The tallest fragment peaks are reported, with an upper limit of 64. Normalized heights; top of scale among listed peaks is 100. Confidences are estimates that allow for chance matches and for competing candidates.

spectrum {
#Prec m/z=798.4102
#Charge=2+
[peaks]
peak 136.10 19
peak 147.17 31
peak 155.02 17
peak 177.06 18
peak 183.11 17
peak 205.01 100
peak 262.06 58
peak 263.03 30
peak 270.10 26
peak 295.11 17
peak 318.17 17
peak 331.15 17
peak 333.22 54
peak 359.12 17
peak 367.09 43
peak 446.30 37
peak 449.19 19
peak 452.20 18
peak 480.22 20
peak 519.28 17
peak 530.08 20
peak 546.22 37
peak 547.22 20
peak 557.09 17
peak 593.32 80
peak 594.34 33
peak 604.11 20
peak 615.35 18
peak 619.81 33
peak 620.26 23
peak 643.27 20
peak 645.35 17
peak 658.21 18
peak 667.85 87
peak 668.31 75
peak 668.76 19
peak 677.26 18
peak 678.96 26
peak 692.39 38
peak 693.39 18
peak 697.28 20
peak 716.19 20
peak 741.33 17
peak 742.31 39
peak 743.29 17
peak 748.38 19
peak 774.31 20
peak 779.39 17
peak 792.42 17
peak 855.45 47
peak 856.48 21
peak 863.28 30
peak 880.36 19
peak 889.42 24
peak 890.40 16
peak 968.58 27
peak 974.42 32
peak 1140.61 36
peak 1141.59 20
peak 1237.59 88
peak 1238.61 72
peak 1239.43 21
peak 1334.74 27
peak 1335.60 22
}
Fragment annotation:
147.17,y_1
333.22,y_3
446.30,y_4
593.32,y_5
692.39,y_6
855.45,y_7
968.58,y_8
1140.61,y_10
1237.59,y_11
619.81,y_11²⁺
1334.74,y_12
667.85,y_12²⁺
205.01,b_2
262.06,b_3
359.12,b_4
741.33,b_8
177.06,a_2
331.15,a_4
136.10,Y immonium
594.34,y_5 iso1
693.39,y_6 iso1
856.48,y_7 iso1
1141.59,y_10 iso1
1238.61,y_11 iso1
1335.60,y_12 iso1
Interpretation: M[Oxidation]GGPPGDLYVFLSVK (prob. 99%)
Modified residues: oxidation on M1
Precursor mass error: -0.4 ppm
Neutral mass: 1594.806 Da
Order not shown by the fragments: M1-G2, G6-D7, S13-V14

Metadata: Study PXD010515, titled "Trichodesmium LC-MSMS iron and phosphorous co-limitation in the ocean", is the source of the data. The sample comes from Trichodesmium erythraeum IMS101. Recorded for this sample: strain: IMS101. Digestion of the proteins employed trypsin. Run on Orbitrap Fusion. Fragments were measured at unit resolution, so match them within 0.5 m/z.